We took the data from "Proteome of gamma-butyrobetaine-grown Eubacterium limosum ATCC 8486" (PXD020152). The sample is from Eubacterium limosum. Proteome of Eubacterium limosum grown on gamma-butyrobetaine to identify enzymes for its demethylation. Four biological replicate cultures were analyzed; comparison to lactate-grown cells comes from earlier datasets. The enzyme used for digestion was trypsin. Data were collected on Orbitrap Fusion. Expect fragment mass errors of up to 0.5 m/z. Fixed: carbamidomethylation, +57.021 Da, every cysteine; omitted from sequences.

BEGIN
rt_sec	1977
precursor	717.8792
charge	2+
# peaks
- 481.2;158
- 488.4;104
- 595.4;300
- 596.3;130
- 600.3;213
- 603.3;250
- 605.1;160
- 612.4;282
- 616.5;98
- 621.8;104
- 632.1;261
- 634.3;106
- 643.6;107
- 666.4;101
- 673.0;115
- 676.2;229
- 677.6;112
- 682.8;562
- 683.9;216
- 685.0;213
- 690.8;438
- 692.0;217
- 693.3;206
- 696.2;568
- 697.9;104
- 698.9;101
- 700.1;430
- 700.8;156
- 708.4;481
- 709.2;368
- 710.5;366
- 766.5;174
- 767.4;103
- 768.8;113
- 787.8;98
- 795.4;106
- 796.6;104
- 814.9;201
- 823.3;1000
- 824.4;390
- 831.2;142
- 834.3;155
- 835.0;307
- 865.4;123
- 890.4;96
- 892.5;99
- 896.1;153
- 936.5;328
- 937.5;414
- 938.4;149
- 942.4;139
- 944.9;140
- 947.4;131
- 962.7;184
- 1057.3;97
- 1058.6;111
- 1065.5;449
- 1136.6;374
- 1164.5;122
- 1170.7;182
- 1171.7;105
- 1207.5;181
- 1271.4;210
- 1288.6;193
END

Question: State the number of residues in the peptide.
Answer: 13 residues.

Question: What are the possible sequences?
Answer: LNAAELGYDDLLK
Assignment confidence: near certain

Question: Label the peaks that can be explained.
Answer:
* 488.4 = y4
* 603.3 = y5
* 766.5 = y6
* 823.3 = y7
* 936.5 = y8
* 1065.5 = y9
* 1136.6 = y10
* 1207.5 = y11
* 612.4 = b6
* 947.4 = b9
* 1288.6 = b12
* 481.2 = b5-H2O
* 708.4 = p-H2O++
* 767.4 = y6 M+1
* 824.4 = y7 M+1

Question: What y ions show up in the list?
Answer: y4, y5, y6, y7, y8, y9, y10 and y11.

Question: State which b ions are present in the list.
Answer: b6, b9 and b12.

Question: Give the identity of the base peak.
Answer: m/z 823.3 corresponds to y7, i.e. the last 7 residues (GYDDLLK), charge 1+.

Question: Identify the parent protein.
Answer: Selenate reductase subunit YgfK (B2M23_18870, A0AAC9QXC5), residues 518 to 530; number of other genes with the same peptide: 2.